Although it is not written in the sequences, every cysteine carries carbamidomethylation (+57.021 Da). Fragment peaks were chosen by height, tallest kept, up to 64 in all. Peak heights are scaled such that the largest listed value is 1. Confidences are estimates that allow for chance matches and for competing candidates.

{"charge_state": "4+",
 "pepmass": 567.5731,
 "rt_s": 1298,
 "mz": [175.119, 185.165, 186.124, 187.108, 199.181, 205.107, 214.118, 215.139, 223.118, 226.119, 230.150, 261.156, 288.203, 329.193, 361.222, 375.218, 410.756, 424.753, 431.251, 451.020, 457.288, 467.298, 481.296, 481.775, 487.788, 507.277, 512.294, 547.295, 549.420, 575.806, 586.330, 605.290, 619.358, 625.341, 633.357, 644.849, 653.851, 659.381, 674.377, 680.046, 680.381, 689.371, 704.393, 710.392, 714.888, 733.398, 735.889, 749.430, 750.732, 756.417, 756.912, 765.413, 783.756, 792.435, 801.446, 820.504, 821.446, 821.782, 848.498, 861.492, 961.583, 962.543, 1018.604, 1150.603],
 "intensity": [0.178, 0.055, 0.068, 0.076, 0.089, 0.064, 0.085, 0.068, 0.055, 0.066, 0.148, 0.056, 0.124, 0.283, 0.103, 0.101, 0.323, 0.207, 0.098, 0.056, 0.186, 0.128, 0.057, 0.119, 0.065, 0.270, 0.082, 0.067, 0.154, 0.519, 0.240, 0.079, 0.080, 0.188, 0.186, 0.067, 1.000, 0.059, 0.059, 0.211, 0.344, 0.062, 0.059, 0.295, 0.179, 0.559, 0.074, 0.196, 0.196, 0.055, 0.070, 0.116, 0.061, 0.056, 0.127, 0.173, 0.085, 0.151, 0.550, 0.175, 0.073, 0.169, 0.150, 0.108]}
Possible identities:
1) TKTRVYVIGVGMTKFEKPGR 99%
PTMs: none; Chemical formula: C102H171N29O27S; Calculated monoisotopic mass: 2266.2620 Da; Share of listed intensity explained: 64%; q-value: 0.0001; Taxon: Drosophila melanogaster; Measured neutral mass: 2266.263 Da; Order not fixed by the main ion series: T1-K2, T3-Y6, P18-G19
Annotation: 175.119 -> y1 | 214.118 -> internal GVG | 230.150 -> b2 | 329.193 -> y3 | 375.218 -> b6(2+) | 424.753 -> b7(2+) | 431.251 -> y7(2+) | 457.288 -> y4 | 481.296 -> b8(2+) | 481.775 -> y8(2+) | 512.294 -> b14(3+) | 547.295 -> y9(2+) | 575.806 -> y10(2+) | 586.330 -> y5 | 625.341 -> y11(2+) | 653.851 -> y12(2+) | 680.046 -> y18(3+) | 680.381 -> y18(3+) isotope | 710.392 -> y13(2+) | 733.398 -> y6 | 749.430 -> b6 | 820.504 -> a7 | 848.498 -> b7 | 861.492 -> y7 | 961.583 -> b8 | 962.543 -> y8 | 1018.604 -> b9 | 1150.603 -> y10

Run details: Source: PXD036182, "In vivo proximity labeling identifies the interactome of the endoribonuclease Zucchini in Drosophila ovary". Material from Drosophila melanogaster was analysed. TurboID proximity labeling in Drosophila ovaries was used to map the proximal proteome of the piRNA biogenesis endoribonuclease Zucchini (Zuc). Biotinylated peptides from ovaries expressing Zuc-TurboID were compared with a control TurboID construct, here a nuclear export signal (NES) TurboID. The sample: material: ovary; genotype: transgenic Zucchini-TurboID; treatment: bait: Zucchini-TurboID; extract: streptavidin-enriched biotinylated peptides. Peptides were generated by digestion with trypsin. The measurements used Orbitrap Eclipse as the mass spectrometer and HCD for fragmentation.